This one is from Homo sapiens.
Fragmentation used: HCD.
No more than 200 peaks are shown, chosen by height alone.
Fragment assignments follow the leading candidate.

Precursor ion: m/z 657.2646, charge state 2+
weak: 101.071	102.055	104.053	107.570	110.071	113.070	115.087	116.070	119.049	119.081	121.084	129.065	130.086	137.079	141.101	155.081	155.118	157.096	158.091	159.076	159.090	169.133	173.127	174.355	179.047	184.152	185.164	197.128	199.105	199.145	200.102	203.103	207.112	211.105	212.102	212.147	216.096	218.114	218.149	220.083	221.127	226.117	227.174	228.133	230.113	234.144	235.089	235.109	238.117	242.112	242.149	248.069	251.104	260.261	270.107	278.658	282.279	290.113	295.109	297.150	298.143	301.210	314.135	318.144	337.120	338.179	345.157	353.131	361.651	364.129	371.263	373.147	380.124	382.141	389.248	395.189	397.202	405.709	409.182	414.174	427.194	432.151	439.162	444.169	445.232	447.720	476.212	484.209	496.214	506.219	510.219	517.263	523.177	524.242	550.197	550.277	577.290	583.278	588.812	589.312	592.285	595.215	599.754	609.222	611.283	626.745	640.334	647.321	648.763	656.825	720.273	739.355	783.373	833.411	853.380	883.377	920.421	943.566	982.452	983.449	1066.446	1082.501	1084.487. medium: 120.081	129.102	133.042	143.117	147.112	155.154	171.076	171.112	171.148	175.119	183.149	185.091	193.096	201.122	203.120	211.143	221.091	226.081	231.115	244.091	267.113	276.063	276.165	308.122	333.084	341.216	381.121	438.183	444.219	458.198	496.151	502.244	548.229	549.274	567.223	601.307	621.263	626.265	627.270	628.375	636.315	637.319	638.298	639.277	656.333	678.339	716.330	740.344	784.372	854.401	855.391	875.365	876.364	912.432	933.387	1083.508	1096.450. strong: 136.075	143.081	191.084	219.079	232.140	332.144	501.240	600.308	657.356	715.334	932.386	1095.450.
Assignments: 104.05 immonium M; 129.10 int VG-CO; 133.04 immonium C(cam); 136.08 immonium Y; 137.08 immonium Y iso1; 155.08 int GP; 157.10 int VG; 158.09 y1-NH3+; 175.12 y1+; 191.08 a2+; 193.10 int YG-CO; 219.08 b2+; 220.08 b2+ iso1; 221.09 int YG; 232.14 y2+; 248.07 int C(+57.02)D-CO; 267.11 int MY-CO; 270.11 int GPD; 276.06 int C(+57.02)D; 295.11 int MY; 333.08 int GC(+57.02)D; 364.13 b3-H2O+; 381.12 int YGC(+57.02); 382.14 b3+; 427.19 y4-NH3+; 432.15 int GC(+57.02)DV; 438.18 y8++; 439.16 b4+; 444.22 y4+; 484.21 y5-NH3+; 496.15 int YGC(+57.02)D; 501.24 y5+; 502.24 y5+ iso1; 548.23 y10++; 583.28 y6-NH3+; 600.31 y6+; 601.31 y6+ iso1; 715.33 y7+; 875.37 y8+; 876.36 y8+ iso1; 932.39 y9+; 933.39 y9+ iso1; 1095.45 y10+; 1096.45 y10+ iso1
First choice: SMYGC(+57.02)DVGPDGR (confident, 99%)
Elemental formula: C52H80N16O20S2 | Monoisotopic mass: 1312.5176 Da | Precursor mass error: -2.3 ppm | Matched intensity: 56% | From protein: HLA class I histocompatibility antigen, B alpha chain (HLA-B, P01889) | Precursor neutral mass: 1312.515 Da | Residues the ladder does not order: S1-M2, P9-D10